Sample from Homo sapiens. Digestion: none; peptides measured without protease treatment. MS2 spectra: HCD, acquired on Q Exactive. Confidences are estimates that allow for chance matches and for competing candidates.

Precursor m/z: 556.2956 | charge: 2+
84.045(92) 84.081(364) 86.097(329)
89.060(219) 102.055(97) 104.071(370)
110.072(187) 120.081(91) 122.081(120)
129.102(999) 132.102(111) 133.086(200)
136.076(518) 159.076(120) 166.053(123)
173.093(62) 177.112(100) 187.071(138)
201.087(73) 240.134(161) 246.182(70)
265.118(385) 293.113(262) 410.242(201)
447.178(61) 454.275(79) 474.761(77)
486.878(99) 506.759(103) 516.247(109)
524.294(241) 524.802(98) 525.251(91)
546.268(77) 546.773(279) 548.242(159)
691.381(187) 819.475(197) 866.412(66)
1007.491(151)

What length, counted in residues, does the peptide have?
Its length is 9 residues.

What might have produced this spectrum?
YEKGIM(ox)QKV, high, 99%

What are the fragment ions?
84.045 -> immonium E-H2O; 84.081 -> immonium K-NH3; 86.097 -> immonium L/I; 102.055 -> immonium E; 136.076 -> immonium Y; 246.182 -> y2; 265.118 -> a2; 293.113 -> b2; 410.242 -> y7(2+); 474.761 -> y8(2+); 524.294 -> parent-CH4SO(2+); 691.381 -> y6; 819.475 -> y7; 866.412 -> b7

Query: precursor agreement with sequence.
theoretical_mz=556.2944; error=+2.1 ppm.

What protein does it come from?
ETS translocation variant 4 (ETV4, P43268), residues 403 to 411; number of other genes with the same peptide: 2.

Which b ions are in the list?
b2 and b7.

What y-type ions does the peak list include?
y2, y6, y7 and y8.